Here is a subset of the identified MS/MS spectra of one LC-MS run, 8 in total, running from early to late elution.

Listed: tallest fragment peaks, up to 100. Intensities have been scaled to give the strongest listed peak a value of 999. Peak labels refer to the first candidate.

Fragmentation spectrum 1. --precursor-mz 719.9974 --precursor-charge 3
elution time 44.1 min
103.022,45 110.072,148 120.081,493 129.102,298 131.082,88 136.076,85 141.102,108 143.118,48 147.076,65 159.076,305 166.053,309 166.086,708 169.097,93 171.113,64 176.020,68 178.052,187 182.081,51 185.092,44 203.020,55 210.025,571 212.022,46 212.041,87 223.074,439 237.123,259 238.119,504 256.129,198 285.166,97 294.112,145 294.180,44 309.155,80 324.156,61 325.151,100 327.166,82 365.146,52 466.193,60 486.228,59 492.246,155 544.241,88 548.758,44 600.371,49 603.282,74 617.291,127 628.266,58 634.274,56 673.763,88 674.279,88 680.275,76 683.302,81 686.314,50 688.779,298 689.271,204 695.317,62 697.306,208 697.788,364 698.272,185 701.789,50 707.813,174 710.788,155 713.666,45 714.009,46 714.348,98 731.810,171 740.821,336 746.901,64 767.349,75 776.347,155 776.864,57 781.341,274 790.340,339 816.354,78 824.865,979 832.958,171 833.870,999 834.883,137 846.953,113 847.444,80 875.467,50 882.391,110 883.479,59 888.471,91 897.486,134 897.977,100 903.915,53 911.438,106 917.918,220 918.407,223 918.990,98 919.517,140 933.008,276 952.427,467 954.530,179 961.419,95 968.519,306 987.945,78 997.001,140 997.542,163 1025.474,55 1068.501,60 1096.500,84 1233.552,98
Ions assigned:
166.086: y1 +F
237.123: y2 +A
324.156: y3 +S
492.246: y5 +PA
285.166: b2 +RQ
911.438: b9
1025.474: b10 +N
1096.500: b11 +A
548.758: b11++
1233.552: b12 +H
617.291: b12++
697.306: b13++ +C(+57.02)
740.821: b14++ +S
790.340: b15++ +V
833.870: b16++ +S
882.391: b17++ +P
917.918: b18++ +A
961.419: b19++ +S
688.779: b13-NH3++
731.810: b14-H2O++
781.341: b15-H2O++
824.865: b16-H2O++
952.427: b19-H2O++
987.945: b20-H2O++
131.082: int. AS-CO
141.102: int. PA-CO
159.076: int. AS
169.097: int. PA
185.092: int. SP
238.119: int. SPA-H2O
256.129: int. SPA
327.166: int. PASA
110.072: Imm-H
120.081: Imm-F
Candidate sequences:
1) RQPGGQTADNAHC(+57.02)SVSPASAF, 0.99
Bonds covered: 13 of 20
From protein: Ras-specific guanine nucleotide-releasing factor 2 (RASGRF2, O14827)

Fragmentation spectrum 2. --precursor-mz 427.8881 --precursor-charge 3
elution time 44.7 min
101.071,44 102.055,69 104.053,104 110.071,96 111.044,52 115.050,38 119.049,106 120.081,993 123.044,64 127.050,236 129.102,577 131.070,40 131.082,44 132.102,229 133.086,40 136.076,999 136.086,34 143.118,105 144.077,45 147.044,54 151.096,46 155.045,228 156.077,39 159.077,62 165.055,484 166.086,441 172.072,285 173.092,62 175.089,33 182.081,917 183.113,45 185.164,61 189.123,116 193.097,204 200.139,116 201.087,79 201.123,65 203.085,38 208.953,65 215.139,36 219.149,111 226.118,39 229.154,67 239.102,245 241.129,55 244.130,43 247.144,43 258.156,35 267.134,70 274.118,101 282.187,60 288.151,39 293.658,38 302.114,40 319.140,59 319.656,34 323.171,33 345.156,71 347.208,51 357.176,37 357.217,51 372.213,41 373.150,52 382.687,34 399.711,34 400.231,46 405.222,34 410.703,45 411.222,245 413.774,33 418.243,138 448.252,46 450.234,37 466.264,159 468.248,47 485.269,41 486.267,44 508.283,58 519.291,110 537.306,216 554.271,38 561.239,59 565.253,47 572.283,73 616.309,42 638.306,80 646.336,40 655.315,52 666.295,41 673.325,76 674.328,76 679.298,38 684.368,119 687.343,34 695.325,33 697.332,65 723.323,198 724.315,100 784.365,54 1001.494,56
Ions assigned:
182.081: y1 +Y
239.102: y2 +G
244.130: b2 +KD
357.217: b3 +L
485.269: b4 +Q
226.118: b2-H2O
468.248: b4-NH3
399.711: b7-NH3++
357.176: int. DLQ
101.071: Imm-Q
102.055: Imm-E
104.053: Imm-M
136.076: Imm-Y
Candidate sequences:
1) KDLQKMAEVGY, 0.99
Bonds covered: 5 of 10
From protein: cGMP-dependent 3',5'-cyclic phosphodiesterase (PDE2A, O00408)

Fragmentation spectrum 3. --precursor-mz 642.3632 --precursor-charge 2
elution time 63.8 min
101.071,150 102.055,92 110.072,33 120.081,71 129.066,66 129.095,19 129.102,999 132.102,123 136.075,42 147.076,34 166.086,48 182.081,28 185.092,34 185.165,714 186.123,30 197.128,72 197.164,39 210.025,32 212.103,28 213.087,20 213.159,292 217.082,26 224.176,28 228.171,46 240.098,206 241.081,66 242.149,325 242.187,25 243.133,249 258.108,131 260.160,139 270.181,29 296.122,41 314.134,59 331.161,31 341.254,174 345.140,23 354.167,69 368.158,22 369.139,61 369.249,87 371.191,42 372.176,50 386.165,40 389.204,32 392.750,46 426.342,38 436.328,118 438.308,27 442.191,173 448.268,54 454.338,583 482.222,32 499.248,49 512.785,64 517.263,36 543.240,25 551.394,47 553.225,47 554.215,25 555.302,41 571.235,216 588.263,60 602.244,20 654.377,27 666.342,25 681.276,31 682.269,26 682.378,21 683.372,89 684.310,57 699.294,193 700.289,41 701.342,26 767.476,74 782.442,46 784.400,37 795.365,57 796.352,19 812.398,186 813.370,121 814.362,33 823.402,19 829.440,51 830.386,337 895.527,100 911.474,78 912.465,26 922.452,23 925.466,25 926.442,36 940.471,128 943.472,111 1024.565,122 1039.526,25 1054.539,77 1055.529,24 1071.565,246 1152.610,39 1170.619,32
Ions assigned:
132.102: y1 +L
260.160: y2 +Q
389.204: y3 +E
517.263: y4 +Q
830.386: y7 +PSE
943.472: y8 +I
1071.565: y9 +K
1170.619: y10 +V
213.159: b2 +LV
341.254: b3 +K
454.338: b4 +I
551.394: b5 +P
767.476: b7 +SE
895.527: b8 +Q
448.268: b8++
1024.565: b9 +E
512.785: b9++
1152.610: b10 +Q
242.149: y2-H2O
243.133: y2-NH3
371.191: y3-H2O
372.176: y3-NH3
499.248: y4-H2O
813.370: y7-NH3
925.466: y8-H2O
926.442: y8-NH3
1054.539: y9-NH3
436.328: b4-H2O
185.165: a2
426.342: a4
185.092: int. PS
217.082: int. SE
228.171: int. VK
240.098: int. EQ-H2O
242.187: int. KI
258.108: int. EQ
296.122: int. PSE-H2O
314.134: int. PSE
345.140: int. SEQ
368.158: int. QEQ-H2O
386.165: int. QEQ
438.308: int. VKIP
442.191: int. PSEQ
571.235: int. PSEQE
699.294: int. PSEQEQ
101.071: Imm-Q
102.055: Imm-E
Candidate sequences:
1) LVKIPSEQEQL, 0.99
Bonds covered: 9 of 10
From protein: Regulator of nonsense transcripts 1 (UPF1, Q92900)

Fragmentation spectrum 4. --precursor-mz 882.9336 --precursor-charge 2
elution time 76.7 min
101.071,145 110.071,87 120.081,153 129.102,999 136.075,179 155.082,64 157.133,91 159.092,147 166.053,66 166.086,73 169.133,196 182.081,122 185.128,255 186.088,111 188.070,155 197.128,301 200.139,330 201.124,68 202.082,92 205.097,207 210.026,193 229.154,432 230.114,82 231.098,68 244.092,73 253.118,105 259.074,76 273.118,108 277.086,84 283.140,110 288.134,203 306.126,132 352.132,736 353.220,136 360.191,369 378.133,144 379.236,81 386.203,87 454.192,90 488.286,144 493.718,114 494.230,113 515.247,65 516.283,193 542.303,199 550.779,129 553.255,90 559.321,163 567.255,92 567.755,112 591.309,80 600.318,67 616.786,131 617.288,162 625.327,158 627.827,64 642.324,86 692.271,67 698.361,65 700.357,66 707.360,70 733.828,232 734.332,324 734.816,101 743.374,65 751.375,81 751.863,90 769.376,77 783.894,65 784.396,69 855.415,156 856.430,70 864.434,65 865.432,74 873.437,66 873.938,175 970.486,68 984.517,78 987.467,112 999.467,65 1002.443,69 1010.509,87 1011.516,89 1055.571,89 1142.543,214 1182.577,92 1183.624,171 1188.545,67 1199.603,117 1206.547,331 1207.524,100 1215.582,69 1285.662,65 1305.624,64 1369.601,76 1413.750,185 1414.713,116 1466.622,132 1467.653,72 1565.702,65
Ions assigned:
205.097: y1 +W
352.132: y2 +M(+15.99)
1206.547: y10
1369.601: y11 +Y
1565.702: y13 +PV
200.139: b2 +AK
559.321: b5 +PVY
1055.571: b10
1183.624: b11 +Q
1413.750: b13 +TE
707.360: b13++
288.134: y2-CH4SO
692.271: y5-H2O
1142.543: y10-CH4SO
1188.545: y10-H2O
379.236: b4-NH3
542.303: b5-NH3
698.361: b13-H2O++
873.938: parent-H2O++
283.140: int. PGQ
360.191: int. PVY
378.133: int. TEM(+15.99)
488.286: int. KPVY
625.327: int. PGQTLQ
642.324: int. PVYPGQ
101.071: Imm-Q
136.075: Imm-Y
159.092: Imm-W
Candidate sequences:
1) AKPVYPGQTLQTEM(+15.99)W, 0.99
Bonds covered: 7 of 14
From protein: Peroxisomal multifunctional enzyme type 2 (HSD17B4, P51659)

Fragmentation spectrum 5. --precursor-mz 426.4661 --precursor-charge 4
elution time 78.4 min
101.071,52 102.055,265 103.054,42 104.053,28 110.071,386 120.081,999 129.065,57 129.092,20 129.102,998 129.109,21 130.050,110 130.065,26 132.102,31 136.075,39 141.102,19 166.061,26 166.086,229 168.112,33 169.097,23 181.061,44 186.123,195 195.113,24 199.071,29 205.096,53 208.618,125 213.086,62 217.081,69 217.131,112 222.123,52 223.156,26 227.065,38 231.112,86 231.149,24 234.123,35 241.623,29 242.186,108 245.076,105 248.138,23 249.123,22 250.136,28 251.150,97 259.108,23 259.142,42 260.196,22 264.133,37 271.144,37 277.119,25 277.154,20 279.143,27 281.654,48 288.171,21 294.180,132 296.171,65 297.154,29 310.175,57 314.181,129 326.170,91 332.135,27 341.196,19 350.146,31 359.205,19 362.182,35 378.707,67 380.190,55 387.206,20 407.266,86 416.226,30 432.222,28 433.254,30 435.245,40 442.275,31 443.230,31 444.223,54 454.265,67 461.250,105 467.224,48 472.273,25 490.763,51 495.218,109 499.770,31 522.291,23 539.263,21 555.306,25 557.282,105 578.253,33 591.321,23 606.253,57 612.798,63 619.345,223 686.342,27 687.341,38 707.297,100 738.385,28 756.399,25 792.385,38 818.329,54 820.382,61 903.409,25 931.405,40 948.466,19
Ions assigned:
166.086: y1 +F
294.180: y2 +K
407.266: y3 +L
522.291: y4 +D
619.345: y5 +P
310.175: y5++
756.399: y6 +H
378.707: y6++
435.245: y7++ +L
499.770: y8++ +E
557.282: y9++ +D
186.123: b2 +GK
314.181: b3 +Q
461.250: b4 +F
277.154: y2-NH3
738.385: y6-H2O
490.763: y8-H2O++
612.798: y10-H2O++
168.112: b2-H2O
169.097: b2-NH3
296.171: b3-H2O
297.154: b3-NH3
444.223: b4-NH3
222.123: b4-H2O++
433.254: a4
213.086: int. PD
217.081: int. ED-CO
223.156: int. LH-CO
227.065: int. ED-H2O
242.186: int. LK
245.076: int. ED
249.123: int. FE-CO
251.150: int. LH
259.108: int. FE-H2O
277.119: int. FE
326.170: int. PDL
350.146: int. HPD
362.182: int. ELH-H2O
380.190: int. ELH
454.265: int. PDLK
495.218: int. DELH
101.071: Imm-Q
102.055: Imm-E
110.071: Imm-H
120.081: Imm-F
Candidate sequences:
1) GKQFEDELHPDLKF, 0.99
Bonds covered: 12 of 13
From protein: Peptidyl-prolyl cis-trans isomerase-like 1 (PPIL1, Q9Y3C6)

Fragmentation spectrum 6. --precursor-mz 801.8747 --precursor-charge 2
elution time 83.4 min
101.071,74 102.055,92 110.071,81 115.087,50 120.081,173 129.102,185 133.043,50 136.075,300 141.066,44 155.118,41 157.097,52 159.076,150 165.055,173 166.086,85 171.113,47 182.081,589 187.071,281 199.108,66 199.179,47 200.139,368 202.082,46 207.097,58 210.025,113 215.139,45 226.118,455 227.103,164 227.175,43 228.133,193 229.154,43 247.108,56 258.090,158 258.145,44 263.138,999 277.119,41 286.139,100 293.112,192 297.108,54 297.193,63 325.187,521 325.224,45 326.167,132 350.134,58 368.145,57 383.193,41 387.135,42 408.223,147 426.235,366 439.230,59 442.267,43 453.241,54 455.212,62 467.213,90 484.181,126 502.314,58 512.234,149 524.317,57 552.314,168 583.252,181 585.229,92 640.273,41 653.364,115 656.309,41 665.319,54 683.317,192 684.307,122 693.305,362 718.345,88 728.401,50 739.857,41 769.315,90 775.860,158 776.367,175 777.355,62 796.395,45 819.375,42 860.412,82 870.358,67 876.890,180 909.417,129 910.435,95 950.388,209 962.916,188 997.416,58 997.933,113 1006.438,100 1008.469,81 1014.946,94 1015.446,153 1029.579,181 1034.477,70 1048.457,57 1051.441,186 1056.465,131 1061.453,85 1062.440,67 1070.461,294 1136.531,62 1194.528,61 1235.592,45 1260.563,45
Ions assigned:
182.081: y1 +Y
368.145: y3 +GE
467.213: y4 +V
693.305: y6 +PE
950.388: y8 +PC(+57.02)
1051.441: y9 +T
228.133: b2 +NI
325.187: b3 +P
453.241: b4 +Q
552.314: b5 +V
653.364: b6 +T
910.435: b8 +PC(+57.02)
1136.531: b10 +PE
1235.592: b11 +V
293.112: y2-H2O
350.134: y3-H2O
1260.563: y11-H2O
200.139: a2
297.193: a3
524.317: a5
286.139: int. EVG
383.193: int. PEVG
387.135: int. C(+57.02)PE
426.235: int. PQVT
484.181: int. PC(+57.02)PE
512.234: int. PEVGE
583.252: int. PC(+57.02)PEV
640.273: int. PC(+57.02)PEVG
683.317: int. PQVTPC(+57.02)
101.071: Imm-Q
102.055: Imm-E
133.043: Imm-C(cam)
136.075: Imm-Y
Candidate sequences:
1) NIPQVTPC(+57.02)PEVGEY, 0.99
Bonds covered: 9 of 13
From protein: Ubiquitin carboxyl-terminal hydrolase CYLD (CYLD, Q9NQC7)

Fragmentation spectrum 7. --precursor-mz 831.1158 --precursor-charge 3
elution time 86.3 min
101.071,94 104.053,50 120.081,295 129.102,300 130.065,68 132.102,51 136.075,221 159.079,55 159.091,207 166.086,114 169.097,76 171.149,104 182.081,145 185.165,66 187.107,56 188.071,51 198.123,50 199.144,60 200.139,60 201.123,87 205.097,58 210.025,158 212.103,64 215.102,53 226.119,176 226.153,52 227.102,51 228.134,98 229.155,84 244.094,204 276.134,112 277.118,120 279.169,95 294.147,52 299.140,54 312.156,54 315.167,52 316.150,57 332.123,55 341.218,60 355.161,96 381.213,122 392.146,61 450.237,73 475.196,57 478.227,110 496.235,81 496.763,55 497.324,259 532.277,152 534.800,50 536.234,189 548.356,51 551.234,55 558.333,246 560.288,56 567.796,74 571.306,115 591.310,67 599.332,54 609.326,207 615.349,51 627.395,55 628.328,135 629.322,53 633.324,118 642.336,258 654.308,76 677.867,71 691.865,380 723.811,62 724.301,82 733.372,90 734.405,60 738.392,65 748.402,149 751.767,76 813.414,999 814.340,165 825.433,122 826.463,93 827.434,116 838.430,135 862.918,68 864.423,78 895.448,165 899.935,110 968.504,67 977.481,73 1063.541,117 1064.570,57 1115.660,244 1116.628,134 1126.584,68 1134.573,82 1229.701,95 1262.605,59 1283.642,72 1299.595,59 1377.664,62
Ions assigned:
166.086: y1 +F
279.169: y2 +L
548.356: y4 +RL
1115.660: y9
558.333: y9++
1229.701: y10 +N
615.349: y10++
497.324: b4
838.430: b7 +PED
895.448: b8 +G
496.763: b9++ +P
1063.541: b10 +A
532.277: b10++
1134.573: b11 +A
567.796: b11++
899.935: b17-NH3++
101.071: a1
825.433: parent-NH3+++
226.119: int. GPA
120.081: Imm-F
Candidate sequences:
1) QRVIPEDGPAAQNPENVKRLLF, 0.98
Bonds covered: 11 of 21
From protein: 2-oxoglutarate dehydrogenase complex component E1 (OGDH, Q02218)

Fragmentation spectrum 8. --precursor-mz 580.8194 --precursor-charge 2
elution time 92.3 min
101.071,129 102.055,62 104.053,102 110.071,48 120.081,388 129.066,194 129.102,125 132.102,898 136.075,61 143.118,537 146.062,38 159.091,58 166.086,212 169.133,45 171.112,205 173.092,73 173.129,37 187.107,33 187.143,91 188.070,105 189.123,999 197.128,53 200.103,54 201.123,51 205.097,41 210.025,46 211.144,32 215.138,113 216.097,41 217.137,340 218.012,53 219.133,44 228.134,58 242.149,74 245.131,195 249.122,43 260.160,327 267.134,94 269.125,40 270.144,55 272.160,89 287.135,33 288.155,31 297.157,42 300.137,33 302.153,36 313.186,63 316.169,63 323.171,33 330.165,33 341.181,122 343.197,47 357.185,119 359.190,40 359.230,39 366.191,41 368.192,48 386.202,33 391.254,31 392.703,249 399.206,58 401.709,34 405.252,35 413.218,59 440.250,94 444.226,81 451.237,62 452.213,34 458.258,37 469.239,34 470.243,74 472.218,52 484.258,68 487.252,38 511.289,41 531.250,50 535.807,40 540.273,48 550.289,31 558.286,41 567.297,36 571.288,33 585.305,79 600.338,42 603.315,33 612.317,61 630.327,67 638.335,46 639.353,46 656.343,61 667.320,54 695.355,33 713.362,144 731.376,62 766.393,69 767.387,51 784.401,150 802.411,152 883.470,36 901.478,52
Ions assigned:
132.102: y1 +L
189.123: y2 +G
260.160: y3 +A
359.230: y4 +V
245.131: b2 +MI
316.169: b3 +A
444.226: b4 +Q
630.327: b6 +SV
731.376: b7 +T
802.411: b8 +A
901.478: b9 +V
171.112: y2-H2O
242.149: y3-H2O
612.317: b6-H2O
713.362: b7-H2O
784.401: b8-H2O
883.470: b9-H2O
217.137: a2
228.134: int. VAG
269.125: int. AQS-H2O
270.144: int. SVT-H2O
272.160: int. VTA
287.135: int. AQS
288.155: int. SVT
313.186: int. IAQ
343.197: int. TAVA
359.190: int. SVTA
386.202: int. AQSV
101.071: Imm-Q
104.053: Imm-M
Candidate sequences:
1) MIAQSVTAVAGL, 0.99
Bonds covered: 9 of 11
From protein: ADP/ATP translocase 1 (SLC25A4, P12235)

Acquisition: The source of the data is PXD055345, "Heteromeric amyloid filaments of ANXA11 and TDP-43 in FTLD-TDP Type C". The sample was taken from Homo sapiens. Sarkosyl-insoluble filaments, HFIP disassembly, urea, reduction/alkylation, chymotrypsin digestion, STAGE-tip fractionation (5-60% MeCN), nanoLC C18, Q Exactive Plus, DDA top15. Experimental condition: material: prefrontal cortex, sarkosyl-insoluble filament extract; clinical group: FTLD-TDP type C; extract: sarkosyl-insoluble, chymotrypsin digest; fraction: 2. Protease for the digest: chymotrypsin. Fragmentation: HCD; instrument: Q Exactive Plus.